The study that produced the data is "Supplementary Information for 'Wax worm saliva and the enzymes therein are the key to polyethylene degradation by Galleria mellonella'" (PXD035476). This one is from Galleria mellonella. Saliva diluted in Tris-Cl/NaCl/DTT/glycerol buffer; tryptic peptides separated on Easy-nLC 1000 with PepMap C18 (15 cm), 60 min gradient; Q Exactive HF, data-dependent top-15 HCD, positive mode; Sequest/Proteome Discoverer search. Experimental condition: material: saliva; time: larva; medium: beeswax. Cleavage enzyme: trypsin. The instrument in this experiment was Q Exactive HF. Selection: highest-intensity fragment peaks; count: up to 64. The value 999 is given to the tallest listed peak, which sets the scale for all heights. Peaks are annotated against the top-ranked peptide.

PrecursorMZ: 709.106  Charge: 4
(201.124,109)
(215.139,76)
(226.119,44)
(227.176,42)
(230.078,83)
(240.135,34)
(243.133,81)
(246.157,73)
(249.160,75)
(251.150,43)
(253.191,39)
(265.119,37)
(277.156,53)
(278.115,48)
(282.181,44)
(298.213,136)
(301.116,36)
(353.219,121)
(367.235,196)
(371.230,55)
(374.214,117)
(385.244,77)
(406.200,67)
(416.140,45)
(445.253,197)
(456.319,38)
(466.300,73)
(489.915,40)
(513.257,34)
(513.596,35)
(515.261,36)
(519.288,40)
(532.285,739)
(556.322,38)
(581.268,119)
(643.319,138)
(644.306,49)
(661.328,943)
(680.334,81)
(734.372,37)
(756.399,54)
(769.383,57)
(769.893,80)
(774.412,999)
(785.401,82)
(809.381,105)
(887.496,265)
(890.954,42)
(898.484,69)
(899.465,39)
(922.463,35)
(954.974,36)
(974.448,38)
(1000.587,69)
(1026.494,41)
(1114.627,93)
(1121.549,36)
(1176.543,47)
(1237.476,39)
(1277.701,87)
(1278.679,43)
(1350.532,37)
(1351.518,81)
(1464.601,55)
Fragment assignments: y2 +AR at 246.157, y3 +Q at 374.214, y4 +A at 445.253, y5 +S at 532.285, y6 +E at 661.328, y7 +L at 774.412, y8 +L at 887.496, y9 +L at 1000.587, y10 +N at 1114.627, y11 +Y at 1277.701, b3 +ALL at 298.213, b4 +S at 385.244, y5-NH3 at 515.261, y6-H2O at 643.319, y6-NH3 at 644.306, y7-H2O at 756.399, b4-H2O at 367.235, b5-H2O at 466.300, internal LS at 201.124, internal LE-CO at 215.139, internal LL at 227.176, internal DN at 230.078, internal LE at 243.133, internal YN at 278.115, internal ADN at 301.116, internal DADN at 416.140
Candidate sequences:
- ALLSVGGDADNDDANKYNLLLESAQAR (probable)
PTMs: none
Monoisotopic mass: 2832.3890 Da
Backbone bonds with an ion: 12 of 26
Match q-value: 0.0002
Order not shown by the fragments: A1-L3, V5-K16, A26-R27